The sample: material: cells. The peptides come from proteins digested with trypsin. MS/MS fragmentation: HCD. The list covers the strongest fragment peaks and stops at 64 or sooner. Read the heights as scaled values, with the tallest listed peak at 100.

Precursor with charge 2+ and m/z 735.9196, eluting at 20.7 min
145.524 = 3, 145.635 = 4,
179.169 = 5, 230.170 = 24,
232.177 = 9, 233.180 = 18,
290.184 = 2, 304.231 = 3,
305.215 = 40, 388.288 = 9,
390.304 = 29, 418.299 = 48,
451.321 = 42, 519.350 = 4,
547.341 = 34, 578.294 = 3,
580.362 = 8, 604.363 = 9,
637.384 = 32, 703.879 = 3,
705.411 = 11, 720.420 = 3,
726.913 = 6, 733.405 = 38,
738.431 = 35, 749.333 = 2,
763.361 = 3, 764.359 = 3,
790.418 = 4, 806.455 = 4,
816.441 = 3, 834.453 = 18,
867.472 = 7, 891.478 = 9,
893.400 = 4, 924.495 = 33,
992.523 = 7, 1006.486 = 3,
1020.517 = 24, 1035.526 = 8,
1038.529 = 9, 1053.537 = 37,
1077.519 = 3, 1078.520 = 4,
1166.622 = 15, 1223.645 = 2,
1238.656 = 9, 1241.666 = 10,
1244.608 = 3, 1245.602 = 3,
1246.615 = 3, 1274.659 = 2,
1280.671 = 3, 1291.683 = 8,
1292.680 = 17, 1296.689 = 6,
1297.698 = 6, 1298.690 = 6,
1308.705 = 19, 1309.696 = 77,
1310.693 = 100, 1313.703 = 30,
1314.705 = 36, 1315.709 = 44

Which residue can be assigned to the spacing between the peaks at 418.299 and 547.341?
A gap of 129.042 fits glutamate (E), residue mass 129.043.

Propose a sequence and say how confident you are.
[TMTpro]-IEGETGEK[TMTpro]
Confidence in the match: 0.99

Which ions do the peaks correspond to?
305.215 -> intact tag, 390.304 -> a1, 418.299 -> b1, 451.321 -> y1, 519.350 -> a2, 547.341 -> b2, 580.362 -> y2, 604.363 -> b3, 637.384 -> y3, 705.411 -> a4, 720.420 -> y4-H2O, 726.913 -> parent-H2O++, 733.405 -> b4, 738.431 -> y4, 806.455 -> a5, 816.441 -> b5-H2O, 834.453 -> b5, 867.472 -> y5, 891.478 -> b6, 924.495 -> y6, 992.523 -> a7, 1020.517 -> b7, 1035.526 -> y7-H2O, 1053.537 -> y7

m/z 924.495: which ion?
m/z: 924.495 | Ion: y6 | Description: the last 6 residues (GETGEK), charge 1+

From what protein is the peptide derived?
Glutamate-rich protein 5 (ERICH5, Q6P6B1), residues 336 to 343.

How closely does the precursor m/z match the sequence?
The theoretical m/z is 735.9184, which gives an error of +1.6 ppm.

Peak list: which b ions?
b1, b2, b3, b4, b5, b6 and b7.